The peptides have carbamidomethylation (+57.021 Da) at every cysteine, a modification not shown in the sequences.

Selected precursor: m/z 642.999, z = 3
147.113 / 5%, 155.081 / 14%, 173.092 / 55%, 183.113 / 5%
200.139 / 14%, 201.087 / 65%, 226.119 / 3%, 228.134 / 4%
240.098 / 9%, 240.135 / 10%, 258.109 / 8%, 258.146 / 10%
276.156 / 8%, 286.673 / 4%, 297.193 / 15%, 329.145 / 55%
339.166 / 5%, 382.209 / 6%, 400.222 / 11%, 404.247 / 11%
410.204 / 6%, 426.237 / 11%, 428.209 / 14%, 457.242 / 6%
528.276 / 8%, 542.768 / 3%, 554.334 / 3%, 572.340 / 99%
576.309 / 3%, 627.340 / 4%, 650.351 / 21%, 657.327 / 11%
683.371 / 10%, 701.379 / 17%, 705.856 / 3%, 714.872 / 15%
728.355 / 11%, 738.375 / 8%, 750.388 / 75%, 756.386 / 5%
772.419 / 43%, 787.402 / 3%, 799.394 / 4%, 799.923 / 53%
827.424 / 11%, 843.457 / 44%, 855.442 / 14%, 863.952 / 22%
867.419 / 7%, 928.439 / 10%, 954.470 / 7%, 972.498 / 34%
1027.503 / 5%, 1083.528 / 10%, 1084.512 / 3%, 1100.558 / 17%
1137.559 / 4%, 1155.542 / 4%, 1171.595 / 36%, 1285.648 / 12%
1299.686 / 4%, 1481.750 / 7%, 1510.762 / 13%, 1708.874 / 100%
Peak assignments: 147.113 [y1], 276.156 [y2], 404.247 [y3], 572.340 [y5], 286.673 [y5++], 701.379 [y6], 772.419 [y7], 843.457 [y8], 972.498 [y9], 1100.558 [y10], 1171.595 [y11], 1299.686 [y12], 650.351 [y12++], 714.872 [y13++], 750.388 [y14++], 799.923 [y15++], 863.952 [y16++], 201.087 [b2], 329.145 [b3], 428.209 [b4], 756.386 [b7], 827.424 [b8], 542.768 [b10++], 258.146 [y2-H2O], 554.334 [y5-H2O], 683.371 [y6-H2O], 1083.528 [y10-NH3], 705.856 [y13-H2O++], 1481.750 [y14-H2O], 1708.874 [y16-H2O], 855.442 [y16-NH3++], 410.204 [b4-H2O], 738.375 [b7-H2O], 1137.559 [b11-H2O], 173.092 [a2], 400.222 [a4], 200.139 [internal KA], 228.134 [internal QV], 240.098 [internal EQ-H2O], 258.109 [internal EQ], 297.193 [internal PAK], 426.237 [internal EPAK], 457.242 [internal EKAQ]
Interpretation: AEQVAEKAQEAAEPAKEK, probability 99%
Mods: none
Explained intensity: 87%
Backbone bonds with an ion: 15 of 17
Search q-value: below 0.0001
Taxon: Sordaria macrospora
Measured neutral mass: 1925.975 Da
Order taken from the database: A1-E2, P14-A15

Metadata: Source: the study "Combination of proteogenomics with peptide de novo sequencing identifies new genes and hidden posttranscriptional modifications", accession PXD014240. Sample from Sordaria macrospora. Sample conditions: strain: R19027 (wild type); genotype: wild type; genome: PRJNA391581; material: mycelium; time: 7 days; medium: BMM liquid medium; method: trypsin digestion, pH 8. Digestion: trypsin.